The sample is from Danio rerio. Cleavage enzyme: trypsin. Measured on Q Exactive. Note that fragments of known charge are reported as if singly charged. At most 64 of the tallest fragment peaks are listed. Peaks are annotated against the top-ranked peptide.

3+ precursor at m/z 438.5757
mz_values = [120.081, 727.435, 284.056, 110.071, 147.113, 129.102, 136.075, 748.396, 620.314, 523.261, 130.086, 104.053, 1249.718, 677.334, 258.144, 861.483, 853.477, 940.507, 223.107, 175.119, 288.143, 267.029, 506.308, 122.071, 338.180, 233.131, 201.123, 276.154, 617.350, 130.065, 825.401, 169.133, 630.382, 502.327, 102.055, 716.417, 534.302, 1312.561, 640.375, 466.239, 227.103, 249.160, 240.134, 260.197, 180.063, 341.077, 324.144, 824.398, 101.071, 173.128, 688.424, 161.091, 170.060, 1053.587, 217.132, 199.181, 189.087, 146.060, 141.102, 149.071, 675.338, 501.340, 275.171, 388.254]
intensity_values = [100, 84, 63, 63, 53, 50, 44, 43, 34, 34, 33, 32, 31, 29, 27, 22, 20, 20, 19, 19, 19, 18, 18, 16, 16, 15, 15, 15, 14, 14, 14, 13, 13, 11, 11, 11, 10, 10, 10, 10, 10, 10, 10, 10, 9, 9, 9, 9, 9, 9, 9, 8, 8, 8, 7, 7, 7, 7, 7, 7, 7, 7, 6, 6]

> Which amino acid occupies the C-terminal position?
K, that is, lysine.

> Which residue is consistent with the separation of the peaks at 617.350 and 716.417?
With a residue mass of 99.068, valine (V) matches the gap of 99.067.

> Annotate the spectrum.
* 147.113 = y1
* 276.154 = y2
* 502.327 = y4
* 617.350 = y5
* 716.417 = y6
* 853.477 = y7
* 940.507 = y8
* 1053.587 = y9
* 129.102 = y1-H2O
* 130.086 = y1-NH3
* 258.144 = y2-H2O
* 534.302 = b5-CH4SO
* 748.396 = b7-CH4SO
* 861.483 = b8-CH4SO
* 233.131 = a2
* 338.180 = internal LSH
* 102.055 = imm(E)
* 104.053 = imm(M)
* 110.071 = imm(H)

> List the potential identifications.
M(ox)LLSHVDLIEK
Confidence: 99%

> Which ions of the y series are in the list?
y1, y2, y4, y5, y6, y7, y8 and y9.